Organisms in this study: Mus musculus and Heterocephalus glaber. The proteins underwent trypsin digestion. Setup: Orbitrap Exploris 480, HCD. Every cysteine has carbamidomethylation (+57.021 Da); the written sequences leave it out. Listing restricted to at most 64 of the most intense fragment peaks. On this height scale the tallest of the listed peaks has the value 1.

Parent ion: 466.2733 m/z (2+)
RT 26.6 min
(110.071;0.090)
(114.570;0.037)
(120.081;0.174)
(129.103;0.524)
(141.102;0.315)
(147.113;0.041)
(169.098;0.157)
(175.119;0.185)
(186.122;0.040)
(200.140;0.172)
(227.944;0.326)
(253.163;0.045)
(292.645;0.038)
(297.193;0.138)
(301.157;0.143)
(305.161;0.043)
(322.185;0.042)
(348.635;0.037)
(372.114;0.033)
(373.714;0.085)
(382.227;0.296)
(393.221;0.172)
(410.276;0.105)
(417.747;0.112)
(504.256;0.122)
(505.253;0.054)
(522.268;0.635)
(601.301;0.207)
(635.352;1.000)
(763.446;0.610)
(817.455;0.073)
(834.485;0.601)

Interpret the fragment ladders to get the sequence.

The 2+ precursor ion, m/z 466.2733, has neutral mass 930.532 Da.

Starting from water plus a proton (19.018), the y series reads from the C-terminus:
y1 175.119: +156.101 = R
y2 322.185: +147.066 = F
y3 393.221: +71.036 = A
y4 522.268: +129.047 = E
y5 635.352: +113.084 = L/I
y6 763.446: +128.094 = K
y7 834.485: +71.039 = A
Step from the last y ion to MH+: 97.05 = P

Start at 1.007 (a proton) and follow the b series from the N-terminus:
b2 169.098: +168.091 = a gap consistent with A + P
b3 297.193: +128.095 = K
b4 410.276: +113.083 = L/I

The matching peptide is PAKIEAFR; 930.529 Da is its calculated mass. Note that the steps do not separate L from I.

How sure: 99%
Interpreted peaks: y1 (175.12), y2 (322.19), y3 (393.22), y4 (522.27), y5 (635.35), y6 (763.45), y6++ (382.23), y7 (834.49), y7++ (417.75), b2 (169.10), b3 (297.19), b4 (410.28), y2-NH3 (305.16), y4-H2O (504.26), y6-NH3++ (373.71), y7-NH3 (817.46), a2 (141.10), int. AK (200.14), immonium F (120.08)